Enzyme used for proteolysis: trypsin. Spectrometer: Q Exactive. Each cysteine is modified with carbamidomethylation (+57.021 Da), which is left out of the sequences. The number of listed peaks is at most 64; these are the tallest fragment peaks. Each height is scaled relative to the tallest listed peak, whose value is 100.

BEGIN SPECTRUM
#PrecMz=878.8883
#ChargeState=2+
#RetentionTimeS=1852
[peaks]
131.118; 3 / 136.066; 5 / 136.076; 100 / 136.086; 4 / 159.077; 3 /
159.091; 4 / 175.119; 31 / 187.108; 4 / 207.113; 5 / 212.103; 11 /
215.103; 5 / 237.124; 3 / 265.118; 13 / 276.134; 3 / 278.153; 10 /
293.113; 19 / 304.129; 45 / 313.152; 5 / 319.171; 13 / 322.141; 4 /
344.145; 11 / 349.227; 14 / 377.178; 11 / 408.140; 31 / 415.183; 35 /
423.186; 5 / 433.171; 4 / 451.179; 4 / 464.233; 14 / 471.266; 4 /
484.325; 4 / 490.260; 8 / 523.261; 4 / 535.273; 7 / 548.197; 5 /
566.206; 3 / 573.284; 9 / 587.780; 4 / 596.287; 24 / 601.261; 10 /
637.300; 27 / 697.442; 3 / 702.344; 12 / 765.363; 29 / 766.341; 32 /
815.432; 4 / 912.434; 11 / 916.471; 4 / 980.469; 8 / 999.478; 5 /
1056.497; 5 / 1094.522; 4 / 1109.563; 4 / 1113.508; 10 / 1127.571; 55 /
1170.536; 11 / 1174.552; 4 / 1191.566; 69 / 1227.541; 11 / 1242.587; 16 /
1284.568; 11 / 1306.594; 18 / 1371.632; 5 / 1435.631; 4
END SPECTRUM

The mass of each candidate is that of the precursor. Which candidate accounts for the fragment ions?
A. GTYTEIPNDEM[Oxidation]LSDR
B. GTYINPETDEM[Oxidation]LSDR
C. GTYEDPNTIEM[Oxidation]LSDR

Best fit: C

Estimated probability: 99%
Annotated peaks:
136.076,imm. Y
159.077,b2
175.119,y1
212.103,internal PN
237.124,internal TY-CO
265.118,internal TY
293.113,internal YE
304.129,b3-H2O
313.152,internal PNT
322.141,b3
377.178,y3
408.140,internal YED
423.186,a4
433.171,b4-H2O
451.179,b4
490.260,y4
548.197,b5-H2O
566.206,b5
587.780,y10-NH3²⁺
596.287,y10²⁺
637.300,y5
702.344,y6-CH4SO
766.341,y6
916.471,y8-CH4SO
980.469,y8
1094.522,y9
1127.571,y10-CH4SO
1174.552,y10-NH3
1191.566,y10
1242.587,y11-CH4SO
1306.594,y11
1371.632,y12-CH4SO
1435.631,y12